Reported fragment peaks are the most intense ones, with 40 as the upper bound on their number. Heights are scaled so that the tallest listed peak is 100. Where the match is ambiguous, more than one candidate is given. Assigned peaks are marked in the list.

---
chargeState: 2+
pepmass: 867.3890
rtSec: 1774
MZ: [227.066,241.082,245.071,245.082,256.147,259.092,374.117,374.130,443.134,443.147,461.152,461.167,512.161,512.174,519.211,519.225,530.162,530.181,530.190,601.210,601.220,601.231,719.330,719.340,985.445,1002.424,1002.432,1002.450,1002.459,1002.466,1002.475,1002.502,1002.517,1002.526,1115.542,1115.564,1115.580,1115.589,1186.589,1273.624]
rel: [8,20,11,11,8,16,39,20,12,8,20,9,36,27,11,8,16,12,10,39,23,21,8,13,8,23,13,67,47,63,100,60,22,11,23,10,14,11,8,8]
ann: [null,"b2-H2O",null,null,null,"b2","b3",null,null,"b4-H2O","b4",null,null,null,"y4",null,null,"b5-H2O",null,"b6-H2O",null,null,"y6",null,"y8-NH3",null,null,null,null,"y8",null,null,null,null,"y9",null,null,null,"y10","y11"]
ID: [Acetyl]-SEDSSALPWSINRDD
Assignment confidence: 99%
Modifications: acetylation on the N-terminus
Formula: C72H108N20O30
Explained intensity: 32%
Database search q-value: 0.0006
Protein match: Serine/threonine-protein kinase OSR1 (OXSR1, O95747)
Location: 2-16
Organism: Homo sapiens
Order not fixed by the main ion series: S1-E2, P8-W9, S10-I11, N12-D15

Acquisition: The sample comes from Homo sapiens. Sample details: run type: fraction series; strain: IHW09090; material: HLA-homozygous B lymphoblastoid cells; medium: RPMI with 15% fetal bovine serum and sodium pyruvate; extract: HLA-DQ-bound peptides (SPVL3 antibody affinity eluate); fraction: RP-HPLC fraction 22. The peptides were analyzed without enzymatic digestion. Measurements were performed with TripleTOF 5600 as the instrument.